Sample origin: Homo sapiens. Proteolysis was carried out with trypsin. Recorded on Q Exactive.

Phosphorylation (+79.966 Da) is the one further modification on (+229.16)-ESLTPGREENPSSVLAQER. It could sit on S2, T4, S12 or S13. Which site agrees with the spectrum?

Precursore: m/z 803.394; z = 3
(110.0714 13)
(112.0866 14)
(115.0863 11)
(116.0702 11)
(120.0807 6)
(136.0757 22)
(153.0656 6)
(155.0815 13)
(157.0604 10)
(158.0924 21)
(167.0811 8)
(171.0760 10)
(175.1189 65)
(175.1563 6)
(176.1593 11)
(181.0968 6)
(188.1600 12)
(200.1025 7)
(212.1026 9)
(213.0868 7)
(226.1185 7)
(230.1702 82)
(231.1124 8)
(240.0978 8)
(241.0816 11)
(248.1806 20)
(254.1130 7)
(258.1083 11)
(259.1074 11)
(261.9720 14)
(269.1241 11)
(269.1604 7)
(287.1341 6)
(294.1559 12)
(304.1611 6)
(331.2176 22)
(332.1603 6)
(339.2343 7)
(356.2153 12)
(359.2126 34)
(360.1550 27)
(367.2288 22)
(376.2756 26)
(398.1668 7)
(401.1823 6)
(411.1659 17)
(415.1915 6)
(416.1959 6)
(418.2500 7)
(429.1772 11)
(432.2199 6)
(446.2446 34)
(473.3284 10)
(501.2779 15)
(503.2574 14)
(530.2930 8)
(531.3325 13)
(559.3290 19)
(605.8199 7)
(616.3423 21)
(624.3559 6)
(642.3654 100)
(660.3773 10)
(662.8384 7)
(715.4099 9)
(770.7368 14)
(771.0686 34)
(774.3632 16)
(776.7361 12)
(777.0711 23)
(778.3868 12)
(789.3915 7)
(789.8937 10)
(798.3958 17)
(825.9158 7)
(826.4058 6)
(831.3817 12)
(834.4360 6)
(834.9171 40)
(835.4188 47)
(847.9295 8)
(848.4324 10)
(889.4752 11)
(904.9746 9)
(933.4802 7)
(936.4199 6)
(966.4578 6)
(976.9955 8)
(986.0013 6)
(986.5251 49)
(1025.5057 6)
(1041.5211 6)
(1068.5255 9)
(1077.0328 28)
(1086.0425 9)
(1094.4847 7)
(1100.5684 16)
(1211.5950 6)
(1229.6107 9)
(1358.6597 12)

T4 accounts for b(2) at 446.2446 and b(3) at 559.3290, which S2 cannot do. T4, not S12, is consistent with y(15)++ at 834.9171, y(9) at 986.5251 and y(10) at 1100.5684. The assignment to T4 agrees with y(15)++ at 834.9171, y(9) at 986.5251 and y(10) at 1100.5684, while the assignment to S13 does not. T4 bears the modification, and the peptide is (+229.16)-ESLT(+79.97)PGREENPSSVLAQER.

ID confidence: very strong
Matched peaks: y(1) +R (175.1189), y(2) +E (304.1611), y(3) +Q (432.2199), y(4) +A (503.2574), y(5) +L (616.3423), y(6) +V (715.4099), y(8) +SS (889.4752), y(9) +P (986.5251), y(10) +N (1100.5684), y(11) +E (1229.6107), y(12) +E (1358.6597), y(15)++ +PGR (834.9171), b(1) +(+229.16)-E (359.2126), b(2) +S (446.2446), b(3) +L (559.3290), y(1)-NH3 (158.0924), y(2)-NH3 (287.1341), y(3)-NH3 (415.1915), y(11)-H2O (1211.5950), y(15)-H2O++ (825.9158), y(15)-NH3++ (826.4058), b(4)-H3PO4 (642.3654), b(9)-H3PO4++ (605.8199), b(10)-H3PO4++ (662.8384), b(13)-H3PO4++ (798.3958), b(14)-H3PO4++ (847.9295), a(1) (331.2176), a(2) (418.2500), a(3) (531.3325), p-H3PO4+++ (770.7368), int(PG) (155.0815), int(AQ) (200.1025), int(NP) (212.1026), int(QE-H2O) (240.0978), int(QE) (258.1083), Imm-R-NH3 (112.0866), whole tag (230.1702), p-H3PO4+++ 13C (771.0686), y(15)++ 13C (835.4188), b(14)-H3PO4++ 13C (848.4324)